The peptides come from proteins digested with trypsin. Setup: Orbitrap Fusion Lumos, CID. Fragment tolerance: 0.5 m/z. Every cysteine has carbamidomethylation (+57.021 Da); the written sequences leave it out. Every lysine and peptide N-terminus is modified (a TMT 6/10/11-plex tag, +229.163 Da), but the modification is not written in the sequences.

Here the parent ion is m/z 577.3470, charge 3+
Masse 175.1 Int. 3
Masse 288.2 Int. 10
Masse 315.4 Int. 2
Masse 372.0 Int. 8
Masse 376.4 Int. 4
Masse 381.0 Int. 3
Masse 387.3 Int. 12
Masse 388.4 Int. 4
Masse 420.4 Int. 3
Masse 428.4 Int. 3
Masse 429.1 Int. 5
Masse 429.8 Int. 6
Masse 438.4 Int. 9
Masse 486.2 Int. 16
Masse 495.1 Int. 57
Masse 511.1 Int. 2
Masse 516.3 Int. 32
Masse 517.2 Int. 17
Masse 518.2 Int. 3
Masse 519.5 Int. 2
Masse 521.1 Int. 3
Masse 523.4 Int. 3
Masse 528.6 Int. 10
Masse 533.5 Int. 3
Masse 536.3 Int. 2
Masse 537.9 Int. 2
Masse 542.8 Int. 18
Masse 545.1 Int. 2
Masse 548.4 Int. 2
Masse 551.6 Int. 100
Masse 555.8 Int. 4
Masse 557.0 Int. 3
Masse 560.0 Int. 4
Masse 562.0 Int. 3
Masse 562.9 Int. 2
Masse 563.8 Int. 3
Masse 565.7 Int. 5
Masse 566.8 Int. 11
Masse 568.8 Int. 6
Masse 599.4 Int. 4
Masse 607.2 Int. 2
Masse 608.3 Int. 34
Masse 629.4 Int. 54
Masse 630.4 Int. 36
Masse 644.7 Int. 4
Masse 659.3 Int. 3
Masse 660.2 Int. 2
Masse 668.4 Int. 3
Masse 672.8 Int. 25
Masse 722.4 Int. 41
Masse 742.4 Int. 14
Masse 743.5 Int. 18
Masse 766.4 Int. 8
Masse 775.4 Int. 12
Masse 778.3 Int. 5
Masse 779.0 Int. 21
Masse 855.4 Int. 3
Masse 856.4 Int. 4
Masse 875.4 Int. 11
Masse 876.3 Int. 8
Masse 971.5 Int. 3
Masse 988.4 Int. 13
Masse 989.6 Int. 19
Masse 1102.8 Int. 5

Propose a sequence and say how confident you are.
#1 LTTNTDLILEVLR, 99%

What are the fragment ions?
ion	m/z
b8^2	551.6
b7^2	495.1
y5	629.4
b11^2	722.4
b9^2	608.3
y4	516.3
b10^2	672.8
b8-18^2 or b8-17^2	542.8
b5-17	743.5
y6 or b5-18	742.4
b7	988.4
y3	387.3
b6	875.4
y2	288.2
b6^2	438.4
y6^2	372.0
b6 isotope	876.3
y3 isotope	388.4
y7^2	428.4
y7	855.4
y1	175.1
b4	659.3
y9^2	536.3

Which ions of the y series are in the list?
y1, y2, y3, y4, y5, y6, y7 and y9.

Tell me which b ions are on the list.
b4, b6, b7, b8, b9, b10 and b11.

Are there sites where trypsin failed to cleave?
Zero.

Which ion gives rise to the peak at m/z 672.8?
The ion b10^2 accounts for m/z 672.8: the first 10 residues (LTTNTDLILE), charge 2+.